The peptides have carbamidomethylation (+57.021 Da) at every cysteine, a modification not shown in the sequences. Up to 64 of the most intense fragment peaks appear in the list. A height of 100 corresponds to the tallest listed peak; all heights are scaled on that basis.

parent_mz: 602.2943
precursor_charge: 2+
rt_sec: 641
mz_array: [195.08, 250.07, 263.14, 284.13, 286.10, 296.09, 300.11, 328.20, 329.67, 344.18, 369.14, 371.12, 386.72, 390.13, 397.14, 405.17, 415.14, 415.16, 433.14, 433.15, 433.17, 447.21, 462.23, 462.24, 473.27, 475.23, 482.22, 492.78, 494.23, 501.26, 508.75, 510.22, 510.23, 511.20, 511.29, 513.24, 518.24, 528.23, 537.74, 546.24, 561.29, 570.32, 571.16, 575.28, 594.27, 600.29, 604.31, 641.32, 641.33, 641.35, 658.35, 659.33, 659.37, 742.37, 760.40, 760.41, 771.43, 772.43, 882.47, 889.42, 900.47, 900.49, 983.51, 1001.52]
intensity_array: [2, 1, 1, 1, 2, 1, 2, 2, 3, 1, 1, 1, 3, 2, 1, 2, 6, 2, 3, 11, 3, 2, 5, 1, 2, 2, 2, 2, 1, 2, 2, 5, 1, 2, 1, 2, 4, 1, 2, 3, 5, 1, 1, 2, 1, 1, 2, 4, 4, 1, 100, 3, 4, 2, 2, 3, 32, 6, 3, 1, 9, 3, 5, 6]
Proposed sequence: DSTELPVNSNK
Estimated probability: 99%
Elemental formula: C49H82N14O21
Source protein: Glutamine synthetase (glnA, A0A290MIA0)
Residues: 154-164
Taxon: Caulobacter vibrioides
Specificity: one end was not made by the enzyme
Order taken from the database: D1-S2, N8-K11
Ions assigned:
658.35,y6
771.43,y7
433.15,b4
900.47,y8
415.14,b4-H2O
1001.52,y9
983.51,y9-H2O
561.29,y5
462.23,y4
641.33,y6-NH3
518.24,a5
882.47,y8-H2O
546.24,b5
329.67,y6++
286.10,b3-H2O
742.37,b7
501.26,y9++
528.23,b5-H2O

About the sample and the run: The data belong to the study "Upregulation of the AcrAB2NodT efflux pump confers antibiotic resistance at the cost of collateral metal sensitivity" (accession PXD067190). The sample is from Caulobacter vibrioides. The sample: material: whole cells (total protein fraction). Cleavage enzyme: trypsin. The mass spectrometer was timsTOF Pro.